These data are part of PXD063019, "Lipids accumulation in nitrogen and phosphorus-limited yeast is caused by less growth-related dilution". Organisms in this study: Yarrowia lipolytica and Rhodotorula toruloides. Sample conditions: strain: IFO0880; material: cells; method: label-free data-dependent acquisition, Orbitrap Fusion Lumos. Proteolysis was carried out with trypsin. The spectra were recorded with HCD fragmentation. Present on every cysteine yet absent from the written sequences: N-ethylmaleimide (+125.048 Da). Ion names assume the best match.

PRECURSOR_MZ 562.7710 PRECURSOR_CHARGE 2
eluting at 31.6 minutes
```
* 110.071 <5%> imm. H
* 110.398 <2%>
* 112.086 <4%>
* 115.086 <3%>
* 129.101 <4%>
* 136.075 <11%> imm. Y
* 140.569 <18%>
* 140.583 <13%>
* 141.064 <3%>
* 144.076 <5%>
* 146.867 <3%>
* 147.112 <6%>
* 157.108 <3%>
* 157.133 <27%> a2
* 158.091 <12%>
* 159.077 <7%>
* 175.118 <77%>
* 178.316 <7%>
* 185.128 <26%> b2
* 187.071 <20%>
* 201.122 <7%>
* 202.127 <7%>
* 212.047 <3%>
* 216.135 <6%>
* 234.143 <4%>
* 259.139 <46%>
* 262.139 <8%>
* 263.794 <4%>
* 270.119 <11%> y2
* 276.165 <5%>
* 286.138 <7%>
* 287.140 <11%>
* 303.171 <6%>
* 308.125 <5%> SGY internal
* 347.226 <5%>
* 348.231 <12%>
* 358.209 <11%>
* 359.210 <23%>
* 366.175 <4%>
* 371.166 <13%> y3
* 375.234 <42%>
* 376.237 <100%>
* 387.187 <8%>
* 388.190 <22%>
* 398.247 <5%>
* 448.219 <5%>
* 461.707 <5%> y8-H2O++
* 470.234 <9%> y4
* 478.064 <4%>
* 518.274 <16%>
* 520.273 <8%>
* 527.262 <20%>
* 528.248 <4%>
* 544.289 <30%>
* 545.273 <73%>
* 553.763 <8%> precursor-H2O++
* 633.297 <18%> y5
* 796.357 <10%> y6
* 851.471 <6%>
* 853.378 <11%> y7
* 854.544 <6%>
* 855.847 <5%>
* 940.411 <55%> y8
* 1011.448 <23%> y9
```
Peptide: IASGYYVTHN (99%)
Chemical formula: C51H73N13O16 | Calculated mass: 1123.5298 Da | Mass error: -2.1 ppm | Explained intensity: 25% | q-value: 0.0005 | Observed mass: 1123.527 Da | Order not fixed by the main ion series: H9-N10